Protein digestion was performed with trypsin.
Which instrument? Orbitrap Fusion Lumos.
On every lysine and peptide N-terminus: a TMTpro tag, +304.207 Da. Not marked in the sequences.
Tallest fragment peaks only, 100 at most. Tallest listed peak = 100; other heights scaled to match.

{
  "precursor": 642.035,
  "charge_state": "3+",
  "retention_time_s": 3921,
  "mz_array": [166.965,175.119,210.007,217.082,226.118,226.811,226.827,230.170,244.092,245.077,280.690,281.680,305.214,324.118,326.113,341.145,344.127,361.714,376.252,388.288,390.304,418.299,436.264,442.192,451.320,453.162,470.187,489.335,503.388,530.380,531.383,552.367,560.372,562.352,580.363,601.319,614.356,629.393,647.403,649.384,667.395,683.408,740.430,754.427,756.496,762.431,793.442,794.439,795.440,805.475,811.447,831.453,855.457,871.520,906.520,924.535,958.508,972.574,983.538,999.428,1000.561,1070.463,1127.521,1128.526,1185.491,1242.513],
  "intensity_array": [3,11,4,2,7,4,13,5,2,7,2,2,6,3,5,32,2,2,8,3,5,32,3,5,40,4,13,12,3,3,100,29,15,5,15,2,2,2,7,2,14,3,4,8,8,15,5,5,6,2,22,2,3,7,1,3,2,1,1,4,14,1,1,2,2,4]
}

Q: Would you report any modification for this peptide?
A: Modifications to report: none.

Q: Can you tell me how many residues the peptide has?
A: 12 amino acid residues.

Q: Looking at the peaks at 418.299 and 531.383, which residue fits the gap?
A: Here the gap is 113.084, a match for leucine or isoleucine (L/I) with its residue mass of 113.084.

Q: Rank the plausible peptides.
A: IIPQDELGSSEK
Match confidence: high, 99%

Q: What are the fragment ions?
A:
  451.320 y1 +K
  580.363 y2 +E
  667.395 y3 +S
  754.427 y4 +S
  811.447 y5 +G
  924.535 y6 +L
  418.299 b1 +I
  531.383 b2 +I
  756.496 b4 +PQ
  871.520 b5 +D
  1000.561 b6 +E
  562.352 y2-H2O
  281.680 y2-H2O^2+
  649.384 y3-H2O
  793.442 y5-H2O
  906.520 y6-H2O
  983.538 b6-NH3
  390.304 a1
  503.388 a2
  972.574 a6
  217.082 SE internal
  226.118 PQ internal
  244.092 QD internal
  245.077 DE internal
  341.145 PQD internal
  470.187 PQDE internal
  305.214 intact tag